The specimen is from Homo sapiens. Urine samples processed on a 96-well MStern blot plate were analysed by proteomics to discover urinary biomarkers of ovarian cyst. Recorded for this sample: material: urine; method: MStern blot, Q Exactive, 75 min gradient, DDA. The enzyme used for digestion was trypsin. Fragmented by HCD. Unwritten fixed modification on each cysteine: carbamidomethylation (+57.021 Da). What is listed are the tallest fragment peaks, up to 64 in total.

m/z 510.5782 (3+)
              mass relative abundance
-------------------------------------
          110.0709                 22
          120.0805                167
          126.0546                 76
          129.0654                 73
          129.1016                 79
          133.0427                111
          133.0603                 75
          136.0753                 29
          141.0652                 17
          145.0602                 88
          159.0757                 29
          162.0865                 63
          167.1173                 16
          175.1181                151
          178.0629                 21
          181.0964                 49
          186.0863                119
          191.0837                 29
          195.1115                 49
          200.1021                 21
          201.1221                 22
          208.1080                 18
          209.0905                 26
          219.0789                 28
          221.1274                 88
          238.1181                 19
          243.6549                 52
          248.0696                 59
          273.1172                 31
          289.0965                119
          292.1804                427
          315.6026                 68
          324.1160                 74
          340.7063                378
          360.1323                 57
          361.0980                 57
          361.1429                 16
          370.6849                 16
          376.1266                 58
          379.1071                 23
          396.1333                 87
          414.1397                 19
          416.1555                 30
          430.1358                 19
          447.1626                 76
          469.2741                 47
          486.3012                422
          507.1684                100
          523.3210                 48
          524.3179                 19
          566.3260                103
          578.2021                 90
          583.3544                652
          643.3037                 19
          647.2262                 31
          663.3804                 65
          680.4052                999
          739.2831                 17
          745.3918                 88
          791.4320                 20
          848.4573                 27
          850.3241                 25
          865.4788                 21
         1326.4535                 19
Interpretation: MSCQASGQPPPTIR, probability 99%
Mods: only the fixed ones | Elemental formula: C62H104N20O21S2 | Calculated monoisotopic mass: 1528.7126 Da | Error: +0.1 ppm | Share of listed intensity explained: 77% | Bond coverage: 9 of 13 | Protein: Roundabout homolog 4 (ROBO4, Q8WZ75) | Taxon: Homo sapiens | Stretches of unproven order: M1-S2, G7-Q8, P11-I13
Fragment assignments: 175.1181 (y1), 486.3012 (y4), 243.6549 (y4^2), 583.3544 (y5), 292.1804 (y5^2), 680.4052 (y6), 340.7063 (y6^2), 865.4788 (y8), 219.0789 (b2), 379.1071 (b3), 507.1684 (b4), 578.2021 (b5), 850.3241 (b8), 469.2741 (y4-17), 566.3260 (y5-17), 663.3804 (y6-17), 791.4320 (y7-17), 848.4573 (y8-17), 361.0980 (b3-18), 647.2262 (b6-18), 191.0837 (a2), 141.0652 (int AS-18), 145.0602 (int SG), 159.0757 (int AS), 167.1173 (int PP-28), 186.0863 (int GQ), 195.1115 (int PP), 200.1021 (int QA), 248.0696 (int SC), 273.1172 (int SGQ), 289.0965 (int CQ), 360.1323 (int CQA), 376.1266 (int SCQ), 447.1626 (int SCQA), 133.0427 (imm(C(cam)))